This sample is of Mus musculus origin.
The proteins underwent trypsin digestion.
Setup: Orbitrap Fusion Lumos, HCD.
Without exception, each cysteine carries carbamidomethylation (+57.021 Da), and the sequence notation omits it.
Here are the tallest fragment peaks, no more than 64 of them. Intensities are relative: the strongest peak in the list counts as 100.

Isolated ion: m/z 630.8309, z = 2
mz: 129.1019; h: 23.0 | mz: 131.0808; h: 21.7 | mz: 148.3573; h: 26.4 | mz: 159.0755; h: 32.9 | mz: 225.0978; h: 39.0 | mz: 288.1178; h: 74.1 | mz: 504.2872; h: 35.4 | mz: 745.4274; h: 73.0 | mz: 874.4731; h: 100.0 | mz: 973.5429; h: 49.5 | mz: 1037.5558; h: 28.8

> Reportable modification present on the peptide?
Yes, a diglycine remnant of ubiquitin on K9.

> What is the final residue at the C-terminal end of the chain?
The residue is arginine (R).

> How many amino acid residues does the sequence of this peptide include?
Residues: 10.

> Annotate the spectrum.
- a_2, 131.0808
- b_2, 159.0755
- b_3, 288.1178
- y_3, 504.2872
- y_5, 745.4274
- y_6, 874.4731
- y_7, 973.5429

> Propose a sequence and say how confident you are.
SAEVELQSK[GG]R
ID confidence: firm